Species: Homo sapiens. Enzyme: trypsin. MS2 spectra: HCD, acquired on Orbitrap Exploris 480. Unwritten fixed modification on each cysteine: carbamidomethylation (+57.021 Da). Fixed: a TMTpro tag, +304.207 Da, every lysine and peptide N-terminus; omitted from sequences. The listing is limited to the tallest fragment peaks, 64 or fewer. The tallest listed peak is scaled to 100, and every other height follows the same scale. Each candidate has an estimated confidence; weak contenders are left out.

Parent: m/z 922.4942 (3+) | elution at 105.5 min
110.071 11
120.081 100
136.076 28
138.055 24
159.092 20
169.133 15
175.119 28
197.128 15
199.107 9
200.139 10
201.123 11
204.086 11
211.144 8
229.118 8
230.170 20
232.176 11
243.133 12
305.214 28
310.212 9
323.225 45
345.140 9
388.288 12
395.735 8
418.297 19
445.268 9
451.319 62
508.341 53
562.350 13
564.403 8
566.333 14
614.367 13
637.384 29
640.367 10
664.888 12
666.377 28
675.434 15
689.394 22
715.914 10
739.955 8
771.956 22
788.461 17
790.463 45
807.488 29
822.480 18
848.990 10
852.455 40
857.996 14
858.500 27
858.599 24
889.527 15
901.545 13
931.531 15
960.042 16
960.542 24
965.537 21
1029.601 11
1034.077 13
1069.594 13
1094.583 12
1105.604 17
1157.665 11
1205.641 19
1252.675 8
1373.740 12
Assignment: VFDWIEANLSEQQIVSNTLVR
Est. probability: 99%
Modified residues: only the fixed ones | Precursor error: -4.1 ppm | Explained intensity: 30% | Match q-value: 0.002 | Measured neutral mass: 2764.461 Da
Interpreted peaks: {"120.081": "imm(F)", "159.092": "imm(W)", "175.119": "y1", "305.214": "intact tag", "345.140": "internal-SEQ", "666.377": "b3", "689.394": "y6", "788.461": "y7", "852.455": "b4", "901.545": "y8", "965.537": "b5", "1029.601": "y9", "1094.583": "b6", "1157.665": "y10", "1373.740": "y12"}